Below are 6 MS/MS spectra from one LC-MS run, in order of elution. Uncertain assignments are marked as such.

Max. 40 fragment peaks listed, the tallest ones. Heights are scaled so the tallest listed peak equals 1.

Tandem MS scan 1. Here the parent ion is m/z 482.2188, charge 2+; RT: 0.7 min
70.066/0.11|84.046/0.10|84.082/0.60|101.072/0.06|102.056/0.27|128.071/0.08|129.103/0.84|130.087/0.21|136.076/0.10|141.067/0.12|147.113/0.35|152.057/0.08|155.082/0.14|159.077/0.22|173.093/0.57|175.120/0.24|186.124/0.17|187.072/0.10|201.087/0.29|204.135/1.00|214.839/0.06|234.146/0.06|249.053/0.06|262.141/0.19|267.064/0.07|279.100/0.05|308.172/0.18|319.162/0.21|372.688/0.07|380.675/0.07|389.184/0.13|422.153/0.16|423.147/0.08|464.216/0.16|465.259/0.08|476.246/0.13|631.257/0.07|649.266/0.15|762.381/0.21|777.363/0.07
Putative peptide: GEKEEEDK
Posterior probability: 0.98
Backbone bonds with an ion: 4 of 7 | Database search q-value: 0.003
What each peak is:
m/z 84.046: imm E-H2O
m/z 84.082: imm K-NH3
m/z 102.056: imm E
m/z 129.103: y1-H2O
m/z 130.087: y1-NH3
m/z 147.113: y1
m/z 159.077: a2
m/z 187.072: b2
m/z 262.141: y2
m/z 380.675: y6-NH3²⁺
m/z 389.184: y6²⁺
m/z 631.257: y5-H2O
m/z 649.266: y5
m/z 777.363: y6

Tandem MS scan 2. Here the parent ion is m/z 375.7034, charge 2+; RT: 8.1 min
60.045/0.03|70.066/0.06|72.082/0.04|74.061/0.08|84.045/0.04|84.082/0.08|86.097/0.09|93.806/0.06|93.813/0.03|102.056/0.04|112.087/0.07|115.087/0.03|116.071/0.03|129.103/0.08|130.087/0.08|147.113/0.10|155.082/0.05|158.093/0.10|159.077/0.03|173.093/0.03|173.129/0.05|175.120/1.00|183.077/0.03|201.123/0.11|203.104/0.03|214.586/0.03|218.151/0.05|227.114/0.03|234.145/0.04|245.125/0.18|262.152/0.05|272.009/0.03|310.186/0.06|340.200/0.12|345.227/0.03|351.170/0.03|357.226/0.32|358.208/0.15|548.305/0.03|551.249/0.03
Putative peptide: TTNTVSK
Posterior probability: 0.70
Runners-up: TTNLSSK (0.10); something else (0.20)
The fragments do not clearly separate these candidates.
What each peak is for the first candidate:
m/z 60.045: imm S
m/z 72.082: imm V
m/z 74.061: a1
m/z 84.082: imm K-NH3
m/z 129.103: y1-H2O
m/z 130.087: y1-NH3
m/z 147.113: y1
m/z 203.104: b2
m/z 234.145: y2
m/z 548.305: y5

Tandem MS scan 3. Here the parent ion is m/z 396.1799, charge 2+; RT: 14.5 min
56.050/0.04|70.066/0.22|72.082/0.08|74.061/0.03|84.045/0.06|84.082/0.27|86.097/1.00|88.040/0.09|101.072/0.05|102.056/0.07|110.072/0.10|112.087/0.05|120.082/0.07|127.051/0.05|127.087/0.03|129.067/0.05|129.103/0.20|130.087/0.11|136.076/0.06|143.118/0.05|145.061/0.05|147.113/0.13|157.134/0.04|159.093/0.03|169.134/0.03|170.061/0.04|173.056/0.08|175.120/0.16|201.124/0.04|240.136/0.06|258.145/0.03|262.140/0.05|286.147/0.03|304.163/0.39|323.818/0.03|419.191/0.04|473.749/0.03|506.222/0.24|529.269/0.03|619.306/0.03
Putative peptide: DGLSDER
Posterior probability: 0.99
Backbone bonds with an ion: 5 of 6 | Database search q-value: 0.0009 | Protein match: Ribosomal RNA processing protein 1 homolog B (RRP1B, Q14684)
What each peak is:
m/z 84.045: imm E-H2O
m/z 86.097: imm L/I
m/z 88.040: a1
m/z 102.056: imm E
m/z 112.087: imm R-NH3
m/z 145.061: a2
m/z 173.056: b2
m/z 175.120: y1
m/z 201.124: internal LS
m/z 258.145: a3
m/z 304.163: y2
m/z 419.191: y3
m/z 506.222: y4
m/z 619.306: y5

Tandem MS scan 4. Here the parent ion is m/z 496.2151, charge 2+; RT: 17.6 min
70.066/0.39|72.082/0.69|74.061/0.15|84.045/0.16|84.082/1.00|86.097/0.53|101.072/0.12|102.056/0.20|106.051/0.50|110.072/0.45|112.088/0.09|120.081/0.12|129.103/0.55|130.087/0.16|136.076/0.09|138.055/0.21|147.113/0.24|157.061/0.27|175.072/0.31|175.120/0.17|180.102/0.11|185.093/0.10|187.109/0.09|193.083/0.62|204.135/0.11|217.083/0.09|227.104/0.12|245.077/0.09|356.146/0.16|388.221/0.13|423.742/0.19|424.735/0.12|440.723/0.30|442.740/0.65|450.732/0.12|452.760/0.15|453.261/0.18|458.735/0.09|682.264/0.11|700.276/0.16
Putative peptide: SPEEEGAVSS
Posterior probability: 0.90
Backbone bonds with an ion: 4 of 9 | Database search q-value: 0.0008 | Protein match: Serine/arginine-rich splicing factor 2 (SRSF2, Q01130)
What each peak is:
m/z 70.066: imm P
m/z 72.082: imm V
m/z 84.045: imm E-H2O
m/z 102.056: imm E
m/z 106.051: y1
m/z 175.072: y2-H2O
m/z 185.093: b2
m/z 193.083: y2
m/z 356.146: internal PEE
m/z 682.264: b7-H2O
m/z 700.276: b7

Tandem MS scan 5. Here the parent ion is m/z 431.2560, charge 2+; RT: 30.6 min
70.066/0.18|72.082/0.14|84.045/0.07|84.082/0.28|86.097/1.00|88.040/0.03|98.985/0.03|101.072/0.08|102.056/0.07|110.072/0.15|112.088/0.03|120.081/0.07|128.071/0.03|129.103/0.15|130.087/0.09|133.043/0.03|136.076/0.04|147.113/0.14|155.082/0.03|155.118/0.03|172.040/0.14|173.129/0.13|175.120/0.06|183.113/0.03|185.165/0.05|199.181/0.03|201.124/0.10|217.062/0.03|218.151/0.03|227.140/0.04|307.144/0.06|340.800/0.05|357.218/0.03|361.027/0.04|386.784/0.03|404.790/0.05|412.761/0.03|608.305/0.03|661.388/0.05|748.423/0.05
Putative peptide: LSSSIQVK
Posterior probability: 0.60
Runners-up: LSSNITVK (0.30)
The fragments do not clearly separate these candidates.
What each peak is for the first candidate:
m/z 72.082: imm V
m/z 84.045: imm Q-NH3
m/z 84.082: imm K-NH3
m/z 86.097: imm L/I
m/z 101.072: imm Q
m/z 129.103: y1-H2O
m/z 130.087: y1-NH3
m/z 147.113: y1
m/z 173.129: a2
m/z 183.113: b2-H2O
m/z 201.124: b2
m/z 357.218: y3-NH3
m/z 661.388: y6
m/z 748.423: y7

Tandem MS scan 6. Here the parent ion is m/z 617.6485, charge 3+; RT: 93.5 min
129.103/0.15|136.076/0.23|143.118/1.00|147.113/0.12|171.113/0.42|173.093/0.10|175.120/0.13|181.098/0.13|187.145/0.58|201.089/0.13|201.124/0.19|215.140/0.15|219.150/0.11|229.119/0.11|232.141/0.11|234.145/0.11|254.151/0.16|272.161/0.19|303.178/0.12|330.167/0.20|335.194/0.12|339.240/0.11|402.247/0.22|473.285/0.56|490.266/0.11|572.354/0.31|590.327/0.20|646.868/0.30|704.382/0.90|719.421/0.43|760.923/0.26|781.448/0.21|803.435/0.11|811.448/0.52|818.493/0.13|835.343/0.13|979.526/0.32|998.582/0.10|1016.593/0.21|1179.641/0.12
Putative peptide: AEYEGDGIPTVFVAVAGR
Posterior probability: 0.99
Backbone bonds with an ion: 10 of 17 | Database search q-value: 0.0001 | Protein match: Bifunctional phosphoribosylaminoimidazole carboxylase/phosphoribosylaminoimidazole succinocarboxamide synthetase (PAICS, P22234)
What each peak is:
m/z 136.076: imm Y
m/z 173.093: a2
m/z 175.120: y1
m/z 201.089: b2
m/z 232.141: y2
m/z 303.178: y3
m/z 402.247: y4
m/z 473.285: y5
m/z 572.354: y6
m/z 719.421: y7
m/z 818.493: y8
m/z 835.343: b8
m/z 998.582: y10-H2O
m/z 1016.593: y10

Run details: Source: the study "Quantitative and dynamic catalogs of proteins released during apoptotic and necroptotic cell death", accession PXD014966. The biological material was derived from Homo sapiens. Conditions of this sample: time: 7 h; method: label-free. The peptides come from proteins digested with trypsin. Fragmentation used: HCD.